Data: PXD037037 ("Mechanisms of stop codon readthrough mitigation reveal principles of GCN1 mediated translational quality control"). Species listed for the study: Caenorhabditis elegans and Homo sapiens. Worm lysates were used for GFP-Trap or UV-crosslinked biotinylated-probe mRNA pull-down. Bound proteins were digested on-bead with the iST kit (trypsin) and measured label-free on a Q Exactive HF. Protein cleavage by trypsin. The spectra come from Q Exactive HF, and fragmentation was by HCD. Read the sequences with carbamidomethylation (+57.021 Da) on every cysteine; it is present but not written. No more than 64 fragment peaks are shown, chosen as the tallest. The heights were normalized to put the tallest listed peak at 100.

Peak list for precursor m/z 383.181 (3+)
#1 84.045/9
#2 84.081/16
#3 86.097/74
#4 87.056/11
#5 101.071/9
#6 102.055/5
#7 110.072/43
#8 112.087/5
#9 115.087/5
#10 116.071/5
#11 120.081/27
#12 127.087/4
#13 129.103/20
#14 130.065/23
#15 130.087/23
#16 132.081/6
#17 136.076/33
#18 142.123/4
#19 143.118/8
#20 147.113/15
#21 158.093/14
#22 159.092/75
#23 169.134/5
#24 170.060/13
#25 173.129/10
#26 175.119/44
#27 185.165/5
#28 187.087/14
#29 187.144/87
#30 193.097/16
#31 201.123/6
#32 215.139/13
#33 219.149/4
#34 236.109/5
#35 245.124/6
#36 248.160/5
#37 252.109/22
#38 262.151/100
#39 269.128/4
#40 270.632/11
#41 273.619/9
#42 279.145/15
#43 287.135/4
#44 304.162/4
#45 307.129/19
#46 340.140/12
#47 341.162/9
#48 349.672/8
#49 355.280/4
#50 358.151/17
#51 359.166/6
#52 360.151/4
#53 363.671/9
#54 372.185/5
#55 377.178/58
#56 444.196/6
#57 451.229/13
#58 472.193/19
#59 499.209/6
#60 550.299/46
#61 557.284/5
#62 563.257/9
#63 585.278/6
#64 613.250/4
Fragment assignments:
mz,ion
175.119,y1 +R
262.151,y2 +S
377.178,y3 +D
563.257,y4 +W
358.151,b3 +GYH
472.193,b4 +N
585.278,b5 +L
158.093,y1-17
245.124,y2-17
359.166,y3-18
360.151,y3-17
273.619,y4-17^2+
340.140,b3-18
193.097,a2
444.196,a4
557.284,a5
252.109,internal-HN
86.097,imm. L/I
87.056,imm. N
110.072,imm. H
112.087,imm. R-17
136.076,imm. Y
159.092,imm. W
Matches:
#1 GYHNLWDSR	99%
Chemical formula: C51H70N16O15
Explained intensity: 54%
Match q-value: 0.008
Species: Caenorhabditis elegans
Residues the ladder does not order: G1-H3